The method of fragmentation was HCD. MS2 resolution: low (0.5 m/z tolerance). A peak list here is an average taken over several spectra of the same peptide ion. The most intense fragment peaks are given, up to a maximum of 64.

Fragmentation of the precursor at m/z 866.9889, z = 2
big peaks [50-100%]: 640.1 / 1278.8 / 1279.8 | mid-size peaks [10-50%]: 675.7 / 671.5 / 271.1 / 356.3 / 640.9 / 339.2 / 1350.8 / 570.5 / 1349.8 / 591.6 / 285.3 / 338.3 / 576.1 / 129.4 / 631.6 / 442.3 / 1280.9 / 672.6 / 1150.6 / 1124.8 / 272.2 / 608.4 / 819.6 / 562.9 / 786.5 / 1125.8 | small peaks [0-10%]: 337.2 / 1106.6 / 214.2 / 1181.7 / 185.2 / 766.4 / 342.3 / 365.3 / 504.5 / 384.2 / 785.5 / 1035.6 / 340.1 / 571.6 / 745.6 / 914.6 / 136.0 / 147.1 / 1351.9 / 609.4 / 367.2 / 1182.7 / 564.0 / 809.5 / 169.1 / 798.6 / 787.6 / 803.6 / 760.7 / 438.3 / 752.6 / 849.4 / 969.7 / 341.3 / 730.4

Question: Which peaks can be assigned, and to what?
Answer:
y1+: 147.1
y5+: 570.5
y6+: 671.5
y7+: 786.5
y8+: 914.6
y10+: 1124.8
y10++: 562.9
y11+: 1181.7
y11++: 591.6
y12+: 1278.8
y12++: 640.1
y13+: 1349.8
y13++: 675.7
y15++: 760.7
b2+: 214.2
b3+: 271.1
b4+: 384.2
b7+: 609.4
b9+: 819.6
y2-H2O+: 285.3
b4-NH3+: 367.2
b5-NH3+: 438.3
a4+: 356.3
y5+ M+1: 571.6
y6+ M+1: 672.6
y11+ M+1: 1182.7
y12+ M+1: 1279.8

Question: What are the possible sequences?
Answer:
1) VNGIAPGPIQDTPGLRK: firm

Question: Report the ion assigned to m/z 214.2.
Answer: That's b2+ at m/z 214.2, in other words the first 2 residues (VN), charge 1+.

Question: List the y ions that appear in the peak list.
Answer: y1, y5, y6, y7, y8, y10, y11, y12, y13 and y15.

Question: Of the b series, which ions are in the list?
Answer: b2, b3, b4, b7 and b9.